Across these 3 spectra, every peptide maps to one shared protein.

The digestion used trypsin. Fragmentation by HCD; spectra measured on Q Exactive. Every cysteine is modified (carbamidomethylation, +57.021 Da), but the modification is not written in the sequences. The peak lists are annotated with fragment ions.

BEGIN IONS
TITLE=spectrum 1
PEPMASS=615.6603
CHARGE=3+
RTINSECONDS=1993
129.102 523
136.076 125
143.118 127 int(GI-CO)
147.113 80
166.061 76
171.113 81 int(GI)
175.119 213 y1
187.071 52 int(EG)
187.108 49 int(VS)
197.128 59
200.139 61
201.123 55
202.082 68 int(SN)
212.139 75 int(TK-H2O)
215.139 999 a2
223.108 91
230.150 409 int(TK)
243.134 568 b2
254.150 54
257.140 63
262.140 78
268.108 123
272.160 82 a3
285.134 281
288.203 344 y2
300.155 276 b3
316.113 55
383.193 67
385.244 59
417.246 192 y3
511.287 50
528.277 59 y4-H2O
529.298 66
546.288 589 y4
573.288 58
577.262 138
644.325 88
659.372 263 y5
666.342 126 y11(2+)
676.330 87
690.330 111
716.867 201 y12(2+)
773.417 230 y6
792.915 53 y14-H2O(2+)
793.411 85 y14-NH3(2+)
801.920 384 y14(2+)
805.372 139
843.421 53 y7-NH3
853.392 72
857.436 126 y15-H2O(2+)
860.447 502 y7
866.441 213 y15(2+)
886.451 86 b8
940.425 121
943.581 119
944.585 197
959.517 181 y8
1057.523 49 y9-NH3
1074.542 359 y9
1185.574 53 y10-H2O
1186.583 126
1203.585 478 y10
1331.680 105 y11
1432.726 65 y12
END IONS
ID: IEGITKEDVSNIEELR
Assignment confidence: confident

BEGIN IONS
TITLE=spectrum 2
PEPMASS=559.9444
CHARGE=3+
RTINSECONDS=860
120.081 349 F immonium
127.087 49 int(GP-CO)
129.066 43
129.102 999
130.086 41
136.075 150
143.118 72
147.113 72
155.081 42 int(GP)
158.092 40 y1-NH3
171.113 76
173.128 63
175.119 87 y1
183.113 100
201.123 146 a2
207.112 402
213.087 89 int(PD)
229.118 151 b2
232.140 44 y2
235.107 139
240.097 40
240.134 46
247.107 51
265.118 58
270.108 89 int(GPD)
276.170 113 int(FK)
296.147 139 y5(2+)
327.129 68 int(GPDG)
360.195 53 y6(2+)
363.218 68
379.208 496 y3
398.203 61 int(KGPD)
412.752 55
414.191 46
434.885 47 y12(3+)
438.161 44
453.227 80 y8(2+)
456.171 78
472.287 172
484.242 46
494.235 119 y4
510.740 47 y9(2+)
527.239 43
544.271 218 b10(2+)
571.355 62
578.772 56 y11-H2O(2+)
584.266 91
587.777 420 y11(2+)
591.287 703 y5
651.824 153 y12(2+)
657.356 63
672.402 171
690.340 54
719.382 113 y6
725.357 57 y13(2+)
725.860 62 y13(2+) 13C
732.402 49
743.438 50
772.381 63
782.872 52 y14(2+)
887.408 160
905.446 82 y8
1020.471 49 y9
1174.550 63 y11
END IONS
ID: LDFKGPDGEKPDFGR
Assignment confidence: confident

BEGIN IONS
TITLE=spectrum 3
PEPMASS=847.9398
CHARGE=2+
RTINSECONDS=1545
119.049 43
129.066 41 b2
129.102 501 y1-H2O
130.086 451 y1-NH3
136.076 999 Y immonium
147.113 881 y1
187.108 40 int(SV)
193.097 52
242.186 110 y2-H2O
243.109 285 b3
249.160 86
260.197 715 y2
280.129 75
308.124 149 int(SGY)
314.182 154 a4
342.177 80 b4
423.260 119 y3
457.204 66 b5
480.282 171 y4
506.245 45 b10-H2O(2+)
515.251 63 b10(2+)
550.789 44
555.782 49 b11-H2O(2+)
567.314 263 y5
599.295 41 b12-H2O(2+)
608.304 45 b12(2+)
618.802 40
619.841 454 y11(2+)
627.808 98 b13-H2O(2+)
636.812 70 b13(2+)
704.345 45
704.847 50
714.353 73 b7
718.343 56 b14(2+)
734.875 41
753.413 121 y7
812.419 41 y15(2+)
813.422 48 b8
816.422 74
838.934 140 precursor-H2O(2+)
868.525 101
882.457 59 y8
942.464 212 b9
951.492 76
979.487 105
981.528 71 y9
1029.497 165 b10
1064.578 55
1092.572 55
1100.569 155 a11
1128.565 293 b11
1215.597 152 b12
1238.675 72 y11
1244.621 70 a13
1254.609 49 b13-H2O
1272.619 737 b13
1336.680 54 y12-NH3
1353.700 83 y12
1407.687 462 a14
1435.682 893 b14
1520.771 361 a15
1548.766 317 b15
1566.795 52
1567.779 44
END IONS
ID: AGNVDTRVESVSGYIK
Assignment confidence: confident

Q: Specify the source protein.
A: CRISPR-associated RAMP protein Csx10 (Cthe_2053, A3DH31, Acetivibrio thermocellus).

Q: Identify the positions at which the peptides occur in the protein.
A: AGNVDTRVESVSGYIK (145-160), IEGITKEDVSNIEELR (210-225), LDFKGPDGEKPDFGR (297-311).

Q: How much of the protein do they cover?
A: They cover 47 of 415 residues (11%).